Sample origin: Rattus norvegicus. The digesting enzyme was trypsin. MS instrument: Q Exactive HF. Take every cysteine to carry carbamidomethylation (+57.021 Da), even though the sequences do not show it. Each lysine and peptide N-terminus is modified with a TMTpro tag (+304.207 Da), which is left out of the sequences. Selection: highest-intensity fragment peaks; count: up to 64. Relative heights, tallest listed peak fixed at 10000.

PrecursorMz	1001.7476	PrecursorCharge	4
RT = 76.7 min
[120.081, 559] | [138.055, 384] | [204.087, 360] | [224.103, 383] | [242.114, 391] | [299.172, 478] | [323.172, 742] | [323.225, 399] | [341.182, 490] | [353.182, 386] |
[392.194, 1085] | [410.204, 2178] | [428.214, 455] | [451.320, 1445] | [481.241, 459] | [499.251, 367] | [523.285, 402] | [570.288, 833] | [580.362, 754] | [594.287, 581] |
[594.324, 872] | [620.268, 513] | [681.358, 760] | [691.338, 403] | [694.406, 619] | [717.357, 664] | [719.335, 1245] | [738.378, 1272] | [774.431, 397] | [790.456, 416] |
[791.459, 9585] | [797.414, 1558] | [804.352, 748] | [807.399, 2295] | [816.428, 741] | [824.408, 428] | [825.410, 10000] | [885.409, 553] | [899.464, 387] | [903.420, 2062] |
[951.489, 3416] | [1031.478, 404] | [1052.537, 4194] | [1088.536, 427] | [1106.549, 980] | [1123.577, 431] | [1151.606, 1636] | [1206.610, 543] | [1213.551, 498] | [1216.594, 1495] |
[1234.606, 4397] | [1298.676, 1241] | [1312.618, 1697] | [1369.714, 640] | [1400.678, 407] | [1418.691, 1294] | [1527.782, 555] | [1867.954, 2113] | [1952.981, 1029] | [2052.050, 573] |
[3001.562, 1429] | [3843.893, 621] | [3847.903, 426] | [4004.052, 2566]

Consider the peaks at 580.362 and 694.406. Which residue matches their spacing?
Here the gap is 114.044, a match for asparagine (N) with its residue mass of 114.043.

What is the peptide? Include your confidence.
SMASGSPPSQPSPASGSGYVPGSVSAAFVTCPNEK
Est. probability: 99%

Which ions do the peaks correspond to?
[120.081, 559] imm. F | [138.055, 384] unknown | [204.087, 360] unknown | [224.103, 383] GSP-H2O internal | [242.114, 391] GSP internal | [299.172, 478] unknown | [323.172, 742] unknown | [323.225, 399] unknown | [341.182, 490] VPGS internal | [353.182, 386] PSPA internal |
[392.194, 1085] unknown | [410.204, 2178] PPSQ internal | [428.214, 455] PGSVS internal | [451.320, 1445] y(1) | [481.241, 459] unknown | [499.251, 367] PGSVSA internal | [523.285, 402] b(2) | [570.288, 833] unknown | [580.362, 754] y(2) | [594.287, 581] PPSQPS internal |
[594.324, 872] b(3) | [620.268, 513] unknown | [681.358, 760] b(4) | [691.338, 403] unknown | [694.406, 619] y(3) | [717.357, 664] unknown | [719.335, 1245] unknown | [738.378, 1272] b(5) | [774.431, 397] y(4)-NH3 | [790.456, 416] unknown |
[791.459, 9585] y(4) | [797.414, 1558] a(6) | [804.352, 748] unknown | [807.399, 2295] b(6)-H2O | [816.428, 741] unknown | [824.408, 428] unknown | [825.410, 10000] b(6) | [885.409, 553] unknown | [899.464, 387] unknown | [903.420, 2062] unknown |
[951.489, 3416] y(5) | [1031.478, 404] unknown | [1052.537, 4194] y(6) | [1088.536, 427] b(9)-H2O | [1106.549, 980] b(9) | [1123.577, 431] unknown | [1151.606, 1636] y(7) | [1206.610, 543] a(10) | [1213.551, 498] unknown | [1216.594, 1495] b(10)-H2O |
[1234.606, 4397] b(10) | [1298.676, 1241] y(8) | [1312.618, 1697] unknown | [1369.714, 640] y(9) | [1400.678, 407] b(12)-H2O | [1418.691, 1294] b(12) | [1527.782, 555] y(11) | [1867.954, 2113] y(15) | [1952.981, 1029] unknown | [2052.050, 573] unknown |
[3001.562, 1429] unknown | [3843.893, 621] unknown | [3847.903, 426] unknown | [4004.052, 2566] unknown

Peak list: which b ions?
b2, b3, b4, b5, b6, b9, b10 and b12.

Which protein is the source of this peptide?
Protein CutA (Cuta, Q6MGD0), residues 43 to 77.

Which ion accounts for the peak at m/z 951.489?
The identity of the m/z 951.489 peak is y(5): the last 5 residues (CPNEK), charge 1+.